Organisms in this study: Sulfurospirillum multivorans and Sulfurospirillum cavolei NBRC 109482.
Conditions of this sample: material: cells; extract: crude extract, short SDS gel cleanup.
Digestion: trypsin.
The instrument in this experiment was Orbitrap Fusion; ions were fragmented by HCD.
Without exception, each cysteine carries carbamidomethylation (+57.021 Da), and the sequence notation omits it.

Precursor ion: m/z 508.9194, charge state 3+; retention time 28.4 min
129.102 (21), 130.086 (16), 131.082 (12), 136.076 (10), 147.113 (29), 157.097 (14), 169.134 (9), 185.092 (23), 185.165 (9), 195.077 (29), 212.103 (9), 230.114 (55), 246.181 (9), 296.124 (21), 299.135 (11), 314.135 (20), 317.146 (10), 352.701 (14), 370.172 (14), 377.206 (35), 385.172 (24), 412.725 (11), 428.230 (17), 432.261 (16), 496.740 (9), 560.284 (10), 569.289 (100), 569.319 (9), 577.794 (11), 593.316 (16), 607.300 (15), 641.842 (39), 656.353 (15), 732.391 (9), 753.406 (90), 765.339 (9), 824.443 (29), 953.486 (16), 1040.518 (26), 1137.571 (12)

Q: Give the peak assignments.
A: y10^2+ 569.289, y6 753.406, b2 230.114, y6^2+ 377.206, y1 147.113, y7 824.443, y9 1040.518, int. APSE 385.172, int. PS 185.092, int. PSE-18 296.124, y1-18 129.102, int. PSE 314.135, y8 953.486, y3 432.261, y1-17 130.086, y5 656.353, int. PSHWV 607.300, int. PS-28 157.097, b4-18 370.172, y10 1137.571, y7^2+ 412.725, b3-18 299.135, b3 317.146, y10-18^2+ 560.284, y4 569.319, y2 246.181, b2-18 212.103

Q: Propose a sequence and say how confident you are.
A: TQSAPSEAPSHWVK
Assignment confidence: confident, 99%

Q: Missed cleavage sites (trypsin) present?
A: None were missed.

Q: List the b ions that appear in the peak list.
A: b2 and b3.